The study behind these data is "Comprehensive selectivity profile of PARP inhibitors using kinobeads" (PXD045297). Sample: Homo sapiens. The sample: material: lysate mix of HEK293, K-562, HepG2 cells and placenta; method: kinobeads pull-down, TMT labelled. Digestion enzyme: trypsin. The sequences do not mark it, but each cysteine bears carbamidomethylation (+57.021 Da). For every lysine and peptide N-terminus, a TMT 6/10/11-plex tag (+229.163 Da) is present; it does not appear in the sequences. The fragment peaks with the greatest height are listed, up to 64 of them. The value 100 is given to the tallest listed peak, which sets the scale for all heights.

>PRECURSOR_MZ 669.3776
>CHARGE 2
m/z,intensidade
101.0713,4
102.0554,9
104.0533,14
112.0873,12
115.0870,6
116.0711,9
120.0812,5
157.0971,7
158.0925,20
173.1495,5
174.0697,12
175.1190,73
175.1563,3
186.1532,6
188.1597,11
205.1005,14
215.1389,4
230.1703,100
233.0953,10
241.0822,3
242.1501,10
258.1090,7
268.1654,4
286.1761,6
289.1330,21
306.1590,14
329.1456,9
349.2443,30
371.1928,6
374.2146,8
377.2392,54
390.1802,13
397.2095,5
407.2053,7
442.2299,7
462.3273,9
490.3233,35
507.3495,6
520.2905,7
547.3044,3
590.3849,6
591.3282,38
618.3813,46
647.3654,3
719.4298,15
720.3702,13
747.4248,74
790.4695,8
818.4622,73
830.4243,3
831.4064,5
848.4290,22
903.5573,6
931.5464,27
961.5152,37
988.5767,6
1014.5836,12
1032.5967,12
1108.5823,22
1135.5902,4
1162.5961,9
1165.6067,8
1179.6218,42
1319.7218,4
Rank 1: FLQEALTMR (almost certain, 99%)
Modifications: only the fixed ones; Matched intensity: 83%; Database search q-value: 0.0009; Protein's organism: Homo sapiens; Order taken from the database: none
Matched peaks:
| m/z | ion |
|---|---|
| 230.1703 | intact tag |
| 747.4248 | b4 |
| 175.1190 | y1 |
| 818.4622 | b5 |
| 377.2392 | b1 |
| 618.3813 | b3 |
| 591.3282 | y5 |
| 961.5152 | y8 |
| 490.3233 | b2 |
| 349.2443 | a1 |
| 931.5464 | b6 |
| 848.4290 | y7 |
| 289.1330 | y2-NH3 |
| 158.0925 | y1-NH3 |
| 719.4298 | a4 |
| 104.0533 | Imm-M |
| 205.1005 | internal TM-CO |
| 306.1590 | y2 |
| 390.1802 | y3-NH3 |
| 720.3702 | y6 |
| 1032.5967 | b7 |
| 1014.5836 | b7-H2O |
| 112.0873 | Imm-R-NH3 |
| 233.0953 | internal TM |
| 242.1501 | internal LQ |
| 462.3273 | a2 |
| 329.1456 | internal QEA |
| 102.0554 | Imm-E |
| 790.4695 | a5 |
| 407.2053 | y3 |
| 258.1090 | internal QE |
| 520.2905 | y4 |
| 442.2299 | internal LQEA |
| 590.3849 | a3 |
| 286.1761 | internal ALT |
| 371.1928 | internal LQE |
| 831.4064 | y7-NH3 |
| 120.0812 | Imm-F |
| 101.0713 | Imm-Q |
| 215.1389 | internal LT |
| 268.1654 | internal ALT-H2O |
| 830.4243 | y7-H2O |